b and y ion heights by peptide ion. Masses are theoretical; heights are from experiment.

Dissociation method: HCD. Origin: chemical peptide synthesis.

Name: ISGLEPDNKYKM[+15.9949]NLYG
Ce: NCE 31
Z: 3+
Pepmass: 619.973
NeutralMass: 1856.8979
# peak_mz	rel. int.	annotation
201.123	87	b2
239.103	43	y2
258.145	71	b3
352.187	4	y3
371.229	7	b4
466.230	2	y4
500.271	10	b5
573.784	12	y9(2+)
613.265	3	y5
631.298	4	y10(2+)
679.824	100	y11(2+)
696.845	7	b12(2+)
712.351	4	b7
741.360	11	y6
744.345	16	y12(2+)
753.867	20	b13(2+)
800.887	6	y13(2+)
810.409	4	b14(2+)
826.394	3	b8
829.398	66	y14(2+)
872.914	95	y15(2+)
904.423	9	y7
1032.518	3	y8
1146.561	3	y9
1261.588	2	y10
1358.641	19	y11
1487.683	1	y12

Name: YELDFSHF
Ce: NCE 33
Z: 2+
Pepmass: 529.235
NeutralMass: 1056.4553
# peak_mz	rel. int.	annotation
166.086	100	y1
293.113	73	b2
303.145	81	y2
390.177	43	y3
537.246	30	y4
652.273	38	y5
765.357	96	y6
894.399	41	y7

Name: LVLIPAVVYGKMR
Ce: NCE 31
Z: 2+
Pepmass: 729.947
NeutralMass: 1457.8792
# peak_mz	rel. int.	annotation
175.119	2	y1
213.160	37	b2
326.244	63	b3
439.328	5	b4
491.276	2	y4
510.787	34	y9(2+)
567.329	6	y10(2+)
623.871	2	y11(2+)
654.339	4	y5
753.408	5	y6
852.476	2	y7
923.513	3	y8
1020.566	100	y9
1133.650	5	y10
1246.734	6	y11